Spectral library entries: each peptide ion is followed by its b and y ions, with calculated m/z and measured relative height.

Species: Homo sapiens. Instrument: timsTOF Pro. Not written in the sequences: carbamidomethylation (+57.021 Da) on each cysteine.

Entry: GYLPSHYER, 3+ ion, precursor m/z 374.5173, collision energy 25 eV
<pre>
- 304.162 (66) [y2+]
- 394.688 (100) [y6++]
- 467.225 (58) [y3+]
- 604.284 (88) [y4+]
- 691.316 (88) [y5+]
- 788.369 (63) [y6+]
</pre>

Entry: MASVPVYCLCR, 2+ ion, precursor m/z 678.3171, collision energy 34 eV
<pre>
- 290.117 (60) [b3+]
- 335.150 (56) [y2+]
- 389.185 (45) [b4+]
- 448.234 (62) [y3+]
- 486.238 (38) [b5+]
- 608.264 (100) [y4+]
- 771.328 (22) [y5+]
- 870.396 (27) [y6+]
- 967.449 (55) [y7+]
- 1066.517 (57) [y8+]
- 1153.549 (20) [y9+]
- 1224.586 (42) [y10+]
</pre>

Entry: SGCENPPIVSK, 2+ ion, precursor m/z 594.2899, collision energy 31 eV
<pre>
- 234.145 (27) [y2+]
- 434.134 (29) [b4+]
- 543.350 (100) [y5+]
- 640.403 (70) [y6+]
- 754.446 (31) [y7+]
- 883.488 (33) [y8+]
</pre>

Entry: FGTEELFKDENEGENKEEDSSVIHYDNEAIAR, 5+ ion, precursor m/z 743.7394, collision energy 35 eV
<pre>
- 306.145 (79) [b3+]
- 430.277 (76) [y4+]
- 435.187 (71) [b4+]
- 544.760 (68) [y9++]
- 559.320 (20) [y5+]
- 564.230 (63) [b5+]
- 601.302 (52) [y10++]
- 673.363 (44) [y6+]
- 677.314 (64) [b6+]
- 720.320 (100) [b12++]
- 788.390 (91) [y7+]
- 824.383 (31) [b7+]
- 859.903 (53) [y15++]
- 924.424 (72) [y16++]
- 951.453 (84) [y8+]
- 952.477 (42) [b8+]
- 1088.512 (17) [y9+]
- 1138.525 (48) [y20++]
</pre>

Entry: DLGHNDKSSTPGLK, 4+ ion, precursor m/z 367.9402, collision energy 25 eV
<pre>
- 317.218 (100) [y3+]
- 414.271 (92) [y4+]
- 423.199 (52) [b4+]
- 515.319 (44) [y5+]
- 605.278 (87) [b12++]
- 689.383 (41) [y7+]
</pre>

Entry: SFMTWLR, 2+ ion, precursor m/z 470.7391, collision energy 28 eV
<pre>
- 366.148 (41) [b3+]
- 474.282 (37) [y3+]
- 575.330 (63) [y4+]
- 706.370 (100) [y5+]
- 853.439 (24) [y6+]
</pre>

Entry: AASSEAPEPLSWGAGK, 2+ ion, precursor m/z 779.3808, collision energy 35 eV
<pre>
- 446.188 (52) [b5+]
- 517.225 (47) [b6+]
- 605.304 (86) [y6+]
- 743.321 (78) [b8+]
- 815.441 (99) [y8+]
- 944.484 (47) [y9+]
- 1040.490 (73) [b11+]
- 1041.536 (95) [y10+]
- 1241.616 (100) [y12+]
</pre>

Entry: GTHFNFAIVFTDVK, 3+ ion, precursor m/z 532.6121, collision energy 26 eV
<pre>
- 361.208 (54) [y3+]
- 388.180 (68) [b7++]
- 443.204 (45) [b4+]
- 444.722 (79) [b8++]
- 462.256 (59) [y4+]
- 557.247 (63) [b5+]
- 609.324 (100) [y5+]
- 704.315 (45) [b6+]
- 708.393 (85) [y6+]
- 775.352 (49) [b7+]
- 821.477 (48) [y7+]
- 888.436 (37) [b8+]
- 892.514 (34) [y8+]
</pre>

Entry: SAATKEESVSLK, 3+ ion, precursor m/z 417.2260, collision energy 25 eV
<pre>
- 230.114 (100) [b3+]
- 260.197 (91) [y2+]
- 347.229 (83) [y3+]
- 446.297 (39) [y4+]
- 510.782 (59) [y9++]
- 533.329 (61) [y5+]
- 546.301 (94) [y10++]
- 581.819 (48) [y11++]
- 662.372 (64) [y6+]
- 717.341 (76) [b7+]
- 791.415 (44) [y7+]
- 919.509 (91) [y8+]
</pre>